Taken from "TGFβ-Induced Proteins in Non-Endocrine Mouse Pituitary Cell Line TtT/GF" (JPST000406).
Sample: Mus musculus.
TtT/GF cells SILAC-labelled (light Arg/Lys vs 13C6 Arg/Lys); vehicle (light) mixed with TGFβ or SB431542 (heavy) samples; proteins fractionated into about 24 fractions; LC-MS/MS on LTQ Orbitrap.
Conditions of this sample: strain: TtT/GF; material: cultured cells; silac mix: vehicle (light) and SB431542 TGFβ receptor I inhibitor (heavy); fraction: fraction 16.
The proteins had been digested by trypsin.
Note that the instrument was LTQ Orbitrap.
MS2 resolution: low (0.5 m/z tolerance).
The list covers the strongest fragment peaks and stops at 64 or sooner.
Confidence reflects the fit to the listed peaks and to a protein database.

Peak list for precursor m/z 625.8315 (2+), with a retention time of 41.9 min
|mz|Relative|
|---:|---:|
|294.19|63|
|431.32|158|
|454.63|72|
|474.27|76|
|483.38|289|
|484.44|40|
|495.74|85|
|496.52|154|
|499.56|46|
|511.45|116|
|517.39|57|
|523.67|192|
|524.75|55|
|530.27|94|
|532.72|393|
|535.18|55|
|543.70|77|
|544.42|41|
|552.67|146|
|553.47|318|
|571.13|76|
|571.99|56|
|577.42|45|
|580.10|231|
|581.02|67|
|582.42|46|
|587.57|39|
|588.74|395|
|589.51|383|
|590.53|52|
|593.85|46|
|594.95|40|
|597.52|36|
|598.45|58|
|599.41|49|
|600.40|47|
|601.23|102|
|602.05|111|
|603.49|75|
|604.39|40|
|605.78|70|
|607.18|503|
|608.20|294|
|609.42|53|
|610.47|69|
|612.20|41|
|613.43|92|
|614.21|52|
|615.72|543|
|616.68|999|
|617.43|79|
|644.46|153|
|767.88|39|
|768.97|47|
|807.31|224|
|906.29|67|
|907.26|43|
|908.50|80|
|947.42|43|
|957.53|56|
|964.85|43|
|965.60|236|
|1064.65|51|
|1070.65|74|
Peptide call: GEVGTYNVHLR[Label:13C(6)], 0.99
PTMs: a heavy SILAC label on R11; Theoretical neutral mass: 1249.6511 Da; Precursor mass error: -2.1 ppm; Bond coverage: 9 of 10; Observed mass: 1249.648 Da
Fragment annotation:
- precursor-H2O++, 616.68
- b6+, 607.18
- y9++, 532.72
- y8++, 483.38
- y8+, 965.60
- y6+, 807.31
- y3+, 431.32
- y5+, 644.46
- y4+, 530.27
- y7+, 908.50
- b10+, 1070.65
- y2+, 294.19
- b9+, 957.53
- y9+, 1064.65
- y8-H2O+, 947.42